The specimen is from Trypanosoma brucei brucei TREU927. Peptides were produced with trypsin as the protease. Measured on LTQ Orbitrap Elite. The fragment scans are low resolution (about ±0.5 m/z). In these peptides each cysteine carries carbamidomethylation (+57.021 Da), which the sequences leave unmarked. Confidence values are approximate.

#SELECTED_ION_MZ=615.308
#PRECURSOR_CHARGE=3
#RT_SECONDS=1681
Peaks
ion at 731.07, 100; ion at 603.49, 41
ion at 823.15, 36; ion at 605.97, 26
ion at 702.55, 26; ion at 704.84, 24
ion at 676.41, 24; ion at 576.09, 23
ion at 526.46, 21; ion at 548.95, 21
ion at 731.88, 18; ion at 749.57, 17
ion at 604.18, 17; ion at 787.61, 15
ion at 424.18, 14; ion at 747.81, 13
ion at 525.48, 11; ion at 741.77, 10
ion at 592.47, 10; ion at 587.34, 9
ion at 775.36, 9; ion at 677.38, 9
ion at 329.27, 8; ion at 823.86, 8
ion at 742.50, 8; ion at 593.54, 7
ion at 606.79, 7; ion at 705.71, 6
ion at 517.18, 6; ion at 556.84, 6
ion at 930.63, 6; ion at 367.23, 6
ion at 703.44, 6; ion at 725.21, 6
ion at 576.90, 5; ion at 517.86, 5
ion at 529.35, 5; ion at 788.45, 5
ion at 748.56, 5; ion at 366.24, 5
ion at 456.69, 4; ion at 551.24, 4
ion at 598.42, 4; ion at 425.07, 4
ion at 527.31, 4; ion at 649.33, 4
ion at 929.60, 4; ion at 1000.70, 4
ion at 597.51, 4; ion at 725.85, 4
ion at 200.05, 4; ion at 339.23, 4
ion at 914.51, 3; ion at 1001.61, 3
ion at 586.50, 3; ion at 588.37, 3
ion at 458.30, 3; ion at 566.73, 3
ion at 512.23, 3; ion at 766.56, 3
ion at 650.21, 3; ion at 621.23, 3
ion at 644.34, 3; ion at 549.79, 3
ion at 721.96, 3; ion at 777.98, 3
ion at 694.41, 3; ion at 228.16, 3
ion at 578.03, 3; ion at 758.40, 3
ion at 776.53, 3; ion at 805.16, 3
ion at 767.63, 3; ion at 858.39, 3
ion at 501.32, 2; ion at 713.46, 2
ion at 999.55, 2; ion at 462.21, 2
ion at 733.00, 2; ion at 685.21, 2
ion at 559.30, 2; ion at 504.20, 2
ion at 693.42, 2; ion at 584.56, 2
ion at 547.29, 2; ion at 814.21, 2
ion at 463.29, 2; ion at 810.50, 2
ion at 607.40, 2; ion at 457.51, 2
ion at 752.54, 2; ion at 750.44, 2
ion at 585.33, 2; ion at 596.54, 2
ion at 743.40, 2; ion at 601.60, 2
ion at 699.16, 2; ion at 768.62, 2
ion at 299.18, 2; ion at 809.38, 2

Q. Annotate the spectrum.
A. y3 +GPR at 329.27, y5 +AE at 529.35, y6 +F at 676.41, y7 +V at 775.36, y9 +SH at 999.55, y10 2+ +P at 548.95, y11 2+ +S at 592.47, y13 2+ +YG at 702.55, y14 2+ +G at 731.07, y15 2+ +L at 787.61, y15 3+ at 525.48, y16 2+ +A at 823.15, b2 +QA at 200.05, b6 at 604.18, b5-NH3 at 424.18, b6-NH3 at 587.34, b11-H2O 2+ at 526.46, b15-H2O 2+ at 749.57, b5-NH3 M+1 at 425.07, b6-NH3 M+1 at 588.37, y6 M+1 at 677.38, y7 M+1 at 776.53

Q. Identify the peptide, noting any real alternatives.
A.
1) QAALGYGSPSHVFAEGPR, very strong

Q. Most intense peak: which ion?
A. At m/z 731.07 the ion is y14 2+, which denotes the last 14 residues (GYGSPSHVFAEGPR), charge 2+.

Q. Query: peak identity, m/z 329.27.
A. m/z 329.27 is due to y3, that is, the last 3 residues (GPR), charge 1+.

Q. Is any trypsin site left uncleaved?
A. Count: 0.

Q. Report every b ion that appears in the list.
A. b2 and b6.